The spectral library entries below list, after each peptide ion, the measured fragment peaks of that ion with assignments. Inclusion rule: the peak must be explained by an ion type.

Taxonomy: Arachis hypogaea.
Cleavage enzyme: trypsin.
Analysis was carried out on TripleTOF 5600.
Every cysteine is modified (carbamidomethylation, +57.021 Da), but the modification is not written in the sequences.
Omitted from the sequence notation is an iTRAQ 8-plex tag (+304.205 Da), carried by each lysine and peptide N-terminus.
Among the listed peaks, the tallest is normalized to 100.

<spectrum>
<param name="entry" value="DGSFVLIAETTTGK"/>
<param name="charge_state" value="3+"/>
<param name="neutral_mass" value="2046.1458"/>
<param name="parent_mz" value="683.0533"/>
<masses>923.505 811.472 810.433 711.365 710.437 609.388 564.294 546.292 508.334 451.314 420.240 305.210</masses>
<heights>84 12 100 76 18 19 30 12 28 36 28 28</heights>
<annotation>"b6+" "y5+" "b5+" "b4+" "y4+" "y3+" "b3+" "b3-H2O+" "y2+" "y1+" "b1+" "tag ion"</annotation>
</spectrum>
Estimated confidence: almost certain